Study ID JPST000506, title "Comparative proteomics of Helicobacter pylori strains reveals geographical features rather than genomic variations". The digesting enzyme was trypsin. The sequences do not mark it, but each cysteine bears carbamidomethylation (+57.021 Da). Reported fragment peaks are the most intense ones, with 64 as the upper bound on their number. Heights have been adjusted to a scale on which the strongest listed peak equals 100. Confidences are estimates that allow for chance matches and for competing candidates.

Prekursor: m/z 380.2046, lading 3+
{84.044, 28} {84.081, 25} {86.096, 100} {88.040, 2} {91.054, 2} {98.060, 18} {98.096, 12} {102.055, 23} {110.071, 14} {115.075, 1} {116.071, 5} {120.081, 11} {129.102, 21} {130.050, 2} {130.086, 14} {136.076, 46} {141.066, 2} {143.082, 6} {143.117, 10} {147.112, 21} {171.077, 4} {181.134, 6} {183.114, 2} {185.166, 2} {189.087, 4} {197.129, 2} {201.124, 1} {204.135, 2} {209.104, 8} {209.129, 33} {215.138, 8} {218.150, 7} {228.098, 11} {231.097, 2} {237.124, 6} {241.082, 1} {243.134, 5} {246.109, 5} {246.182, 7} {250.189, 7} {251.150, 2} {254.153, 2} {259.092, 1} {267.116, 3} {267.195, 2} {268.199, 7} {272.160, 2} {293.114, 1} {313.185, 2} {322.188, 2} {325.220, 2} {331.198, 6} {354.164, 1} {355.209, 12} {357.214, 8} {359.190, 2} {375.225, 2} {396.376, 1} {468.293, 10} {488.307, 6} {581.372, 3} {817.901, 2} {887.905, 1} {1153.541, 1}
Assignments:
- y1, 147.112
- y2, 246.182
- y3, 375.225
- y4, 488.307
- b2, 189.087
- b3, 246.109
- b4, 359.190
- y1-H2O, 129.102
- y1-NH3, 130.086
- y3-H2O, 357.214
- b2-H2O, 171.077
- b3-H2O, 228.098
- a4, 331.198
- int(EI-CO), 215.138
- int(EI), 243.134
- int(TGI-H2O), 254.153
- int(TGI), 272.160
- int(YE), 293.114
- E-H2O immonium, 84.044
- K-NH3 immonium, 84.081
- L/I immonium, 86.096
- E immonium, 102.055
- Y immonium, 136.076
Best hit: STGIYEIEVK
Match confidence: very strong, 99%
Modified residues: none
Molecular formula: C51H83N11O18
Theoretical neutral mass: 1137.5918 Da
Precursor error: +0.2 ppm
Share of listed intensity explained: 62%
Bond coverage: 7 of 9
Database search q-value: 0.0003
Protein match: Large ribosomal subunit protein bL9 (rplI, P56035)
Taxon: Helicobacter pylori
Order not fixed by the main ion series: S1-T2, Y5-E6